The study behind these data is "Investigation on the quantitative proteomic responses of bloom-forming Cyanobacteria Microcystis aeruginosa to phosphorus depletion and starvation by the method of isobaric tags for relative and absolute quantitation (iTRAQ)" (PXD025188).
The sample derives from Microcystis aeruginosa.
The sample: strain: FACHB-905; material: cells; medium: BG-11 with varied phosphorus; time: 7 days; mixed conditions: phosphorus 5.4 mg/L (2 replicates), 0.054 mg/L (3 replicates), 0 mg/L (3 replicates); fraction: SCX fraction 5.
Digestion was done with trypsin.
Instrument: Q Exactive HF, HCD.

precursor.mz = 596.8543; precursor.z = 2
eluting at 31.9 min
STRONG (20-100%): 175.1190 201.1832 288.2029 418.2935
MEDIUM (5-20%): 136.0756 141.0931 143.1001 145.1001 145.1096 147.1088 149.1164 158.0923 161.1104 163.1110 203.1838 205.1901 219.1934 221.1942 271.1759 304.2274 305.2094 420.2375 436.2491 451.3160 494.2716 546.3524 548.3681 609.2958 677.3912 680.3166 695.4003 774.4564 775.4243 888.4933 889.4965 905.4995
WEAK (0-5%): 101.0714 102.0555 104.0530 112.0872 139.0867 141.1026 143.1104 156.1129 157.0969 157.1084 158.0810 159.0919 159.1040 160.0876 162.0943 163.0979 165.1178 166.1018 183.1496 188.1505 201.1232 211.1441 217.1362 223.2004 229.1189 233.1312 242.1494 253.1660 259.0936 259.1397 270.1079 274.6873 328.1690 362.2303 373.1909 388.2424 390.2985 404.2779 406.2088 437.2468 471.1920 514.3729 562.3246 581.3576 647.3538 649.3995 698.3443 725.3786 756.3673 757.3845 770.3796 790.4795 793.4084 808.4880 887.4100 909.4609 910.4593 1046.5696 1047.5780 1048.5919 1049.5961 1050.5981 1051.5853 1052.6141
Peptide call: [iTRAQ8plex]-LQMIDIR
P(correct): 98%
Also possible: none close
Mods: an iTRAQ 8-plex tag on the N-terminus | Elemental formula: C45[13C]7H93N14[15N]O14S | Calculated mass: 1191.6952 Da | Precursor mass error: -1.0 ppm | Intensity explained: 39% | Bond coverage: 6 of 6 | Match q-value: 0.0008 | Neutral mass: 1191.694 Da
Assigned peaks: 101.0714 -> imm Q, 104.0530 -> imm M, 112.0872 -> imm R-NH3, 157.1084 -> y_1-H2O, 158.0923 -> y_1-NH3, 175.1190 -> y_1, 271.1759 -> y_2-NH3, 288.2029 -> y_2, 373.1909 -> internal QMI, 390.2985 -> a_1, 418.2935 -> b_1, 546.3524 -> b_2, 647.3538 -> y_5, 649.3995 -> a_3, 677.3912 -> b_3, 775.4243 -> y_6, 790.4795 -> b_4, 888.4933 -> b_5-NH3, 905.4995 -> b_5
Looks chimeric with: [iTRAQ8plex]-MFDAFTR [z=2] - 494.2716 -> y_4, 609.2958 -> y_5, 698.3443 -> b_3, 756.3673 -> y_6